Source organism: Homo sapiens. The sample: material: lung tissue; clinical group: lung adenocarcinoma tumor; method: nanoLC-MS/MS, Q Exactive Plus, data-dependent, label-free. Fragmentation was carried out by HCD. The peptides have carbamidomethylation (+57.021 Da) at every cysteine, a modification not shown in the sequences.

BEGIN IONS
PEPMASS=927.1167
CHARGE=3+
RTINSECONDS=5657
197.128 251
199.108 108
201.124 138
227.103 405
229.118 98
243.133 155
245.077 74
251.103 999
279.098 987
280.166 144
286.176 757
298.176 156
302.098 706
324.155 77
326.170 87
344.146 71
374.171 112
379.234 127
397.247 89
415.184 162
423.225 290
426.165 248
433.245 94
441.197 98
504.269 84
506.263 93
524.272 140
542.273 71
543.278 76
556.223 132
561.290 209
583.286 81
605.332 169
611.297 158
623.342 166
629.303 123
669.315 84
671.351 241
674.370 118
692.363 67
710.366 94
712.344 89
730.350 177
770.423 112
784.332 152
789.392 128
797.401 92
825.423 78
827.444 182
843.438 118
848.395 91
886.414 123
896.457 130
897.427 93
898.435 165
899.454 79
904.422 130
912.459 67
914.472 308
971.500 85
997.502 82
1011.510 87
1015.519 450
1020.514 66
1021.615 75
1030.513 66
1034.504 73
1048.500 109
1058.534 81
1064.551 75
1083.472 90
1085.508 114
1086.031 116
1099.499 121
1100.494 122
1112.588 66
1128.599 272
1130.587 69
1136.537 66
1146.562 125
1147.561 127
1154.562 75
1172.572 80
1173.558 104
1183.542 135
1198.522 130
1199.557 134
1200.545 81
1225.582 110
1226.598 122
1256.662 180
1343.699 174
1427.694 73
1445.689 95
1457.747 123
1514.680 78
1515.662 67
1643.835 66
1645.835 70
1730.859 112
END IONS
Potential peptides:
#1 DYFPEPVTVSWNSGALTSGVHTFPAV selected as M+1, probability 90%
Mods: none; Calculated monoisotopic mass: 2777.3337 Da; Measured neutral mass: 2778.328 Da (M+1 peak)
Peak annotations: 286.176 [y3], 433.245 [y4], 671.351 [y6], 770.423 [y7], 827.444 [y8], 914.472 [y9], 1015.519 [y10], 1128.599 [y11], 1256.662 [y13], 1343.699 [y14], 1457.747 [y15], 1643.835 [y16], 1730.859 [y17], 279.098 [b2], 426.165 [b3], 848.395 [b7], 1048.500 [b9], 1173.558 [b22++], 896.457 [y9-H2O], 997.502 [y10-H2O], 251.103 [a2], 280.166 [int. PVT-H2O], 298.176 [int. PVT], 324.155 [int. PEP], 326.170 [int. EPV], 374.171 [int. FPE], 397.247 [int. PVTV], 423.225 [int. PEPV], 524.272 [int. PEPVT], 623.342 [int. PEPVTV]